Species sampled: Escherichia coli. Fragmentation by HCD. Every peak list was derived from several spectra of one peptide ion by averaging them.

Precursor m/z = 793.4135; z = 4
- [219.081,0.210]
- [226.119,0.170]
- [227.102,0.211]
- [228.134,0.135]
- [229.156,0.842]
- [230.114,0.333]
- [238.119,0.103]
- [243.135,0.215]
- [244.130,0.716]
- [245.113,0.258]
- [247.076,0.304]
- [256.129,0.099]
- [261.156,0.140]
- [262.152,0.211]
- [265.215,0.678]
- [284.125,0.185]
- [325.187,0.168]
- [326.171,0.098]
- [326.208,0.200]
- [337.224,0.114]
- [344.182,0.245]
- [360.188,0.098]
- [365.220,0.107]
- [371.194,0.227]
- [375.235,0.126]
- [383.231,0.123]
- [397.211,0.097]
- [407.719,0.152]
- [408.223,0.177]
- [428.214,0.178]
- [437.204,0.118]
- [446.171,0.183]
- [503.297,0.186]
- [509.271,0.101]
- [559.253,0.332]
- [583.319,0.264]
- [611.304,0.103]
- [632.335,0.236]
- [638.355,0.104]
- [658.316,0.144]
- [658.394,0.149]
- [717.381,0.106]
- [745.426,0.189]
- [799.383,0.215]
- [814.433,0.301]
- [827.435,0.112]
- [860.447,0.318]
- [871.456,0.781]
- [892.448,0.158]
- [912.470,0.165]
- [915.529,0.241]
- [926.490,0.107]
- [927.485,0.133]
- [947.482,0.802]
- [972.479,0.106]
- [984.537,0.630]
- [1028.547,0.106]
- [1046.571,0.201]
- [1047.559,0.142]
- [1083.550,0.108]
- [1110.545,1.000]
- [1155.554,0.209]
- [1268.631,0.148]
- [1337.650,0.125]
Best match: DMAQLVTPNITLIN(+0.98)TMTNTILGPEEVVNK, 45% / DMAQLVTPNITLINTMTN(+0.98)TILGPEEVVNK, 40%
Protein match: DNA polymerase I (polA, P00582)
Identified fragments (first sequence):
  219.08 a2+
  244.13 y2-NH3+
  247.08 b2+
  261.16 y2+
  284.13 internal GPE
  325.19 internal PNI
  397.21 internal LGPE
  407.72 y7++
  446.17 b4+
  559.25 b5+
  658.32 b6+
  717.38 y6+
  814.43 y7+
  871.46 y8+
  984.54 y9+
  1083.55 b10+